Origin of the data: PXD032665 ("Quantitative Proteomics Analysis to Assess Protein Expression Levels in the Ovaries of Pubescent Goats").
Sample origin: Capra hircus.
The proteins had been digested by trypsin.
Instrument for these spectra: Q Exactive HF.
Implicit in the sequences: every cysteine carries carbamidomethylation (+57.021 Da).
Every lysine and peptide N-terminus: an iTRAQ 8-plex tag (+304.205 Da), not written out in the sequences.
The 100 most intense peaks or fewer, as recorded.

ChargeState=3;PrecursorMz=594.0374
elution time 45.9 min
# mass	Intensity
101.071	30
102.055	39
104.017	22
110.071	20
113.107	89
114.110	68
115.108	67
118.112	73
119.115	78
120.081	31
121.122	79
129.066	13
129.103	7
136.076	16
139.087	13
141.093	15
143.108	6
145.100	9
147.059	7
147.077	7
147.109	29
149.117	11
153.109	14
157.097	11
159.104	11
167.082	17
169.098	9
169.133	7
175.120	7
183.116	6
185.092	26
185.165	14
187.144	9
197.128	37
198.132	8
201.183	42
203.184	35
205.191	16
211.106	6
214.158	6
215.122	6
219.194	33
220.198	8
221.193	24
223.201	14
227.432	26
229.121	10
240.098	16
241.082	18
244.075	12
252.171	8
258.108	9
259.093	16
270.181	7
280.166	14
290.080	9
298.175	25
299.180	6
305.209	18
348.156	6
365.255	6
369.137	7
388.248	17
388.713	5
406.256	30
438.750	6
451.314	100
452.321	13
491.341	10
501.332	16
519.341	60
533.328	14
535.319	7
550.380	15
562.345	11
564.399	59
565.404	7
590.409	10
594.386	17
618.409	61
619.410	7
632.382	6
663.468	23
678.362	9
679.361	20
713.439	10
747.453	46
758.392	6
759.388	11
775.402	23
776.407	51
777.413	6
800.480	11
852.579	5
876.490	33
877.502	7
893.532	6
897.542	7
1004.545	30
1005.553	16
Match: TIVEEQLVLK
Confidence: secure
Modifications: only the fixed ones
Precursor error: -3.6 ppm
Intensity explained: 51%
Observed mass: 1779.090 Da
Order not fixed by the main ion series: none
Fragment matches: imm Q = 101.071, imm E = 102.055, tag reporter = 113.107, tag reporter = 114.110, tag reporter = 115.108, tag reporter = 118.112, tag reporter = 119.115, tag reporter = 121.122, tag ion = 305.209, b1 = 406.256, y1 = 451.314, y1 M+1 = 452.321, a2 = 491.341, b2-H2O = 501.332, b2 = 519.341, y2 = 564.399, y2 M+1 = 565.404, a3 = 590.409, b3 = 618.409, b3 M+1 = 619.410, y3 = 663.468, b4 = 747.453, b5 = 876.490, b6 = 1004.545, b6 M+1 = 1005.553